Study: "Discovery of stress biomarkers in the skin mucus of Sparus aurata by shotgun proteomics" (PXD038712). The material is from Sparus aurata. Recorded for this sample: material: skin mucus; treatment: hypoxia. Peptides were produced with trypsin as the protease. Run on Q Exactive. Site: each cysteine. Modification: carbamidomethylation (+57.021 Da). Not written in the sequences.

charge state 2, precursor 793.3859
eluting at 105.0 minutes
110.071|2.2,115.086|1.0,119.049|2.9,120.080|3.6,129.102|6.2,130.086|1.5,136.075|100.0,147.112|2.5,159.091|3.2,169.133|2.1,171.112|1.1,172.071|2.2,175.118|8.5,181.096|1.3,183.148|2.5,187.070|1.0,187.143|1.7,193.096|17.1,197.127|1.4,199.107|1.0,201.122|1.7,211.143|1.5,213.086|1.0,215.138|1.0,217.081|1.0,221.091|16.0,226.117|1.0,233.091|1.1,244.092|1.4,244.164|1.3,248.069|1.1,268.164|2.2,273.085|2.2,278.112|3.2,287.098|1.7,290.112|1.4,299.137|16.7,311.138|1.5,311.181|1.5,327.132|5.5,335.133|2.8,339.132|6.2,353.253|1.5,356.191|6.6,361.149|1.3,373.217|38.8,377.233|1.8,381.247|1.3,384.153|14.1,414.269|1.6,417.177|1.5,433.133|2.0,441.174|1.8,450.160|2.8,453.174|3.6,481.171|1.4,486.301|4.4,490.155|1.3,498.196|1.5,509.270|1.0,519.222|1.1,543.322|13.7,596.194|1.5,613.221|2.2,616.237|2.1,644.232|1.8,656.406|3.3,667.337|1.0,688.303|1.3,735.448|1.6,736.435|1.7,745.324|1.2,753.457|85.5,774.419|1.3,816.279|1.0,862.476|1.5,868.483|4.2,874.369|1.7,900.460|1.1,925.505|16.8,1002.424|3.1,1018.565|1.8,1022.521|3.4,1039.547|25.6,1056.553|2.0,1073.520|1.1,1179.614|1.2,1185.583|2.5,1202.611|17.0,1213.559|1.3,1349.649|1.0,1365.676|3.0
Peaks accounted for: y1 +R (175.118), y3 +PT (373.217), y4 +L (486.301), y5 +G (543.322), y6 +L (656.406), y7 +P (753.457), y7²⁺ (377.233), y8 +D (868.483), y9 +G (925.505), y10 +N (1039.547), y11 +Y (1202.611), y12 +Y (1365.676), b2 +GY (221.091), b3 +Y (384.153), y3-NH3 (356.191), y7-H2O (735.448), y7-NH3 (736.435), y10-NH3 (1022.521), y11-NH3 (1185.583), b5-NH3 (644.232), b7-NH3 (816.279), a2 (193.096), internal LG (171.112), internal NG (172.071), internal PT-H2O (181.096), internal PL-CO (183.148), internal PT (199.107), internal PL (211.143), internal DP (213.086), internal PLG (268.164), internal YN (278.112), internal NGD (287.098), internal YY-CO (299.137), internal YY (327.132), internal YNG (335.133), internal PLGL (381.247), internal YYN (441.174), internal YNGD (450.160), internal YYNG (498.196), Imm-Y (136.075)
Possible sequences:
1. GYYYNGDPLGLPTR: 99%
Formula: C73H104N18O22; Calculated monoisotopic mass: 1584.7573 Da; Share of listed intensity explained: 82%; Bonds covered: 11 of 13; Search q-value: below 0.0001; Protein: Ubiquitin-like modifier-activating enzyme ATG7 (ATG7, A0A671VWB8); Measured neutral mass: 1584.757 Da
Apparently also in the isolation window: MRAEAEGEQPVFDSLEAELKK/3 at m/z 793.06, with y1 (147.112), b6 (688.303), b7 (745.324), b8 (874.369), b9 (1002.424), y10 (1179.614)